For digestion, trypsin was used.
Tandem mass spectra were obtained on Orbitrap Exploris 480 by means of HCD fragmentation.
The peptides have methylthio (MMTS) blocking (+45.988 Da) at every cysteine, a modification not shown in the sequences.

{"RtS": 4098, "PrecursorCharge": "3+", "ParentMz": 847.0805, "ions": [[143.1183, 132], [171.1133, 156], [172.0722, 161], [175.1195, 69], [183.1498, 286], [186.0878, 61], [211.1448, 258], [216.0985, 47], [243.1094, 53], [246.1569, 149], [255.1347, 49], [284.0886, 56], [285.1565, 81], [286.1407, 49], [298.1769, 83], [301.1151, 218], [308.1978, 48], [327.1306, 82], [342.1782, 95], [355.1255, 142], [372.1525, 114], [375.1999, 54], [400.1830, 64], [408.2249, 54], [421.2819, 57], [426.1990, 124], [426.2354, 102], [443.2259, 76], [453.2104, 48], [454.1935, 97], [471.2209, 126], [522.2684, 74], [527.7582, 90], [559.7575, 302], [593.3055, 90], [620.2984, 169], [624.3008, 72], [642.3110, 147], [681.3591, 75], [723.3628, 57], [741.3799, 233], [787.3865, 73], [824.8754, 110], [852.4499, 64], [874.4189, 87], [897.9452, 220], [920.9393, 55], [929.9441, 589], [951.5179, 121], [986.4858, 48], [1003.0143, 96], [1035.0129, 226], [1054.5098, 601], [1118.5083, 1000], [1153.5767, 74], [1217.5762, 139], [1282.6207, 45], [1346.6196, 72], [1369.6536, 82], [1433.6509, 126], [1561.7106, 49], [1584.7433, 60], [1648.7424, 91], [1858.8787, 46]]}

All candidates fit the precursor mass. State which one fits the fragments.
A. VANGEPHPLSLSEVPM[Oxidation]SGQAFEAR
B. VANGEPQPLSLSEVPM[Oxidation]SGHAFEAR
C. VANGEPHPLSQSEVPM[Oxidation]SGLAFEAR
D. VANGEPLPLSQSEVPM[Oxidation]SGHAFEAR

Candidate D.

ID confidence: confident
Matched peaks: [(143.1183, "a(2)"), (171.1133, "b(2)"), (172.0722, "int NG"), (175.1195, "y(1)"), (183.1498, "int PL-28"), (186.0878, "int AN"), (211.1448, "int PL"), (216.0985, "int SQ"), (243.1094, "int ANG"), (246.1569, "y(2)"), (285.1565, "b(3)"), (298.1769, "int PLS"), (301.1151, "int NGE"), (308.1978, "int PLP"), (342.1782, "b(4)"), (372.1525, "int ANGE"), (375.1999, "y(3)"), (421.2819, "int PLPL"), (426.2354, "int PLSQ"), (443.2259, "a(5)"), (453.2104, "b(5)-18"), (454.1935, "b(5)-17"), (471.2209, "b(5)"), (522.2684, "y(4)"), (527.7582, "y(10)-64^2+"), (559.7575, "y(10)^2+"), (593.3055, "y(5)"), (642.3110, "int PLSQSE"), (681.3591, "b(7)"), (787.3865, "y(7)"), (824.8754, "y(15)^2+"), (874.4189, "y(8)"), (897.9452, "y(17)-64^2+"), (920.9393, "y(17)-18^2+"), (929.9441, "y(17)^2+"), (986.4858, "y(18)^2+"), (1003.0143, "y(19)-64^2+"), (1035.0129, "y(19)^2+"), (1054.5098, "y(10)-64"), (1118.5083, "y(10)"), (1153.5767, "y(11)-64"), (1217.5762, "y(11)"), (1282.6207, "y(12)-64"), (1346.6196, "y(12)"), (1369.6536, "y(13)-64"), (1433.6509, "y(13)"), (1561.7106, "y(14)"), (1584.7433, "y(15)-64"), (1648.7424, "y(15)"), (1858.8787, "y(17)")]